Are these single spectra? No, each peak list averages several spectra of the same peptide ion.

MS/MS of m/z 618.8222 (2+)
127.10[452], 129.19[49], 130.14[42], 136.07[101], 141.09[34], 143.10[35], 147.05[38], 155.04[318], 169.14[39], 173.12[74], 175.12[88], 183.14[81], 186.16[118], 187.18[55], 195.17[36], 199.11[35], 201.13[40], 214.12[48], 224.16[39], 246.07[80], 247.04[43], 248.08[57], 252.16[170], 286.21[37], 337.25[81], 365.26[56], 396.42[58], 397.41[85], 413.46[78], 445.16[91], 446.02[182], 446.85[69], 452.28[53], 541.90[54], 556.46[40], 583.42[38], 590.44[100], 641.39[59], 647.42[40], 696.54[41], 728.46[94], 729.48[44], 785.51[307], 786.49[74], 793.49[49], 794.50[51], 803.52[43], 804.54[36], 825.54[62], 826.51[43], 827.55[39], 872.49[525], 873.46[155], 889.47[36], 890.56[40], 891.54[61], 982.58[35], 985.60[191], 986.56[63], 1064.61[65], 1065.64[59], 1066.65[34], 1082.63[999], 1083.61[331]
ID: GPPLSGSGFYVR (99%)
Modified residues: none | Backbone bonds with an ion: 8 of 11 | Order not fixed by the main ion series: G8-V11
Annotation:
m/z 1082.63: y10
m/z 872.49: y8
m/z 127.10: a2
m/z 1083.61: y10 isotope
m/z 155.04: b2
m/z 785.51: y7
m/z 985.60: y9
m/z 252.16: b3
m/z 873.46: y8 isotope
m/z 136.07: imm(Y)
m/z 590.44: y11++
m/z 728.46: y6
m/z 175.12: y1
m/z 337.25: a4
m/z 786.49: y7 isotope
m/z 1064.61: y10-H2O
m/z 986.56: y9 isotope
m/z 641.39: y5
m/z 365.26: b4
m/z 541.90: y10++
m/z 452.28: b5
m/z 729.48: y6 isotope
m/z 224.16: a3

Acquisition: The sample under study is from Zea mays. Ion dissociation was performed by HCD. Expect fragment mass errors of up to 0.5 m/z.